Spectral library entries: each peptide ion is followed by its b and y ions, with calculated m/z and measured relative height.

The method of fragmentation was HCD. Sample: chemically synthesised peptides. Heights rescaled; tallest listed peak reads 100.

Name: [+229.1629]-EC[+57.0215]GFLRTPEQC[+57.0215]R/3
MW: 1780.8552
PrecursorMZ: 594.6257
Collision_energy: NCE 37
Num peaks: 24
175.119 100 y(1)
335.150 6 y(2)
345.155 20 y(5)²⁺
359.213 16 b(1)
395.679 5 y(6)²⁺
463.208 34 y(3)
473.730 4 y(7)²⁺
496.763 40 b(6)²⁺
519.243 9 b(2)
547.287 19 b(7)²⁺
576.265 51 b(3)
592.251 13 y(4)
603.806 1 y(9)²⁺
632.317 10 y(10)²⁺
660.334 67 b(9)²⁺
689.304 92 y(5)
712.332 30 y(11)²⁺
723.333 62 b(4)
724.364 47 b(10)²⁺
790.351 51 y(6)
804.379 19 b(11)²⁺
836.417 18 b(5)
1059.536 2 y(8)
1423.657 2 y(11)

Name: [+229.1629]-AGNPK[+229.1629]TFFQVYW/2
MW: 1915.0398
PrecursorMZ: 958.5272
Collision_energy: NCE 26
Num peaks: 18
205.097 1 y(1)
301.207 3 b(1)
358.229 1 b(2)
368.160 5 y(2)
467.229 1 y(3)
472.272 9 b(3)
514.319 3 b(6)²⁺
587.853 6 b(7)²⁺
595.287 1 y(4)
661.387 8 b(8)²⁺
725.416 42 b(9)²⁺
774.951 100 b(10)²⁺
856.482 91 b(11)²⁺
926.582 2 b(5)
1027.630 1 b(6)
1174.698 2 b(7)
1321.767 1 b(8)
1444.783 1 y(9)

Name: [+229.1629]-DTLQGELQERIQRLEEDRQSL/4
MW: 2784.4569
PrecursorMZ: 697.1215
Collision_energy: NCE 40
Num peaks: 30
132.102 22 y(1)
219.134 12 y(2)
345.197 50 b(1)
446.245 100 b(2)
503.294 45 y(4)
514.950 8 y(12)³⁺
557.964 2 y(13)³⁺
559.329 80 b(3)
573.299 5 y(9)²⁺
599.665 10 b(13)³⁺
600.650 18 y(14)³⁺
618.321 20 y(5)
637.328 10 y(10)²⁺
638.345 20 y(15)³⁺
680.374 8 b(15)³⁺
687.387 27 b(4)
693.870 10 y(11)²⁺
700.373 12 b(10)²⁺
723.388 8 b(16)³⁺
743.052 2 y(18)³⁺
744.409 32 b(5)
747.363 15 y(6)
761.731 27 b(17)³⁺
813.764 10 b(18)³⁺
814.430 25 y(20)³⁺
836.442 5 y(13)²⁺
873.452 40 b(6)
876.406 18 y(7)
986.536 8 b(7)
989.490 12 y(8)

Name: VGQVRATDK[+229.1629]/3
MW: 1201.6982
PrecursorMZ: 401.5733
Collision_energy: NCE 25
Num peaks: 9
157.097 5 b(2)
285.156 2 b(3)
376.276 8 y(1)
410.248 4 y(5)²⁺
459.782 15 y(6)²⁺
491.303 3 y(2)
523.811 30 y(7)²⁺
552.322 100 y(8)²⁺
592.350 2 y(3)

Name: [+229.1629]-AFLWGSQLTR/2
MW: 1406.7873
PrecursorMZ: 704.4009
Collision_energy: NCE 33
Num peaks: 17
175.119 62 y(1)
276.167 6 y(2)
301.207 100 b(1)
448.276 62 b(2)
517.309 6 y(4)
561.360 67 b(3)
604.341 6 y(5)
661.363 47 y(6)
747.439 37 b(4)
804.461 18 b(5)
847.442 52 y(7)
891.493 17 b(6)
960.526 39 y(8)
1019.551 27 b(7)
1107.595 51 y(9)
1132.635 12 b(8)
1233.683 12 b(9)

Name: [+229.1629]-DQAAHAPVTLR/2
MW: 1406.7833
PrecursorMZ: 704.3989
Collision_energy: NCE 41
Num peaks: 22
175.119 87 y(1)
288.203 10 y(2)
345.197 55 b(1)
376.698 58 b(5)²⁺
389.251 7 y(3)
412.217 38 b(6)²⁺
460.743 8 b(7)²⁺
473.256 37 b(2)
510.277 4 b(8)²⁺
544.293 51 b(3)
560.801 2 b(9)²⁺
585.372 31 y(5)
615.330 100 b(4)
656.409 23 y(6)
752.389 54 b(5)
793.468 22 y(7)
823.426 34 b(6)
864.505 19 y(8)
920.479 2 b(7)
935.542 15 y(9)
1019.547 5 b(8)
1063.601 36 y(10)

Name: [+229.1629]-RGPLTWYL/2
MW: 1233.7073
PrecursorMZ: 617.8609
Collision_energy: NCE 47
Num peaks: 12
132.102 29 y(1)
295.165 37 y(2)
327.218 43 b(4)²⁺
377.742 47 b(5)²⁺
386.271 100 b(1)
443.293 20 b(2)
470.782 14 b(6)²⁺
540.346 21 b(3)
552.314 5 b(7)²⁺
653.430 38 b(4)
754.477 43 b(5)
940.557 6 b(6)

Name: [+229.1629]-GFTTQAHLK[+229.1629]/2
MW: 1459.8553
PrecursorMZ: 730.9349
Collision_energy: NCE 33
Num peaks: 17
287.192 38 b(1)
376.276 100 y(1)
434.260 28 b(2)
486.759 14 b(7)²⁺
489.360 74 y(2)
514.309 5 y(7)²⁺
535.308 29 b(3)
626.419 60 y(3)
636.355 17 b(4)
697.456 34 y(4)
764.414 47 b(5)
825.514 13 y(5)
835.451 68 b(6)
926.562 21 y(6)
972.510 57 b(7)
1027.610 20 y(7)
1085.594 32 b(8)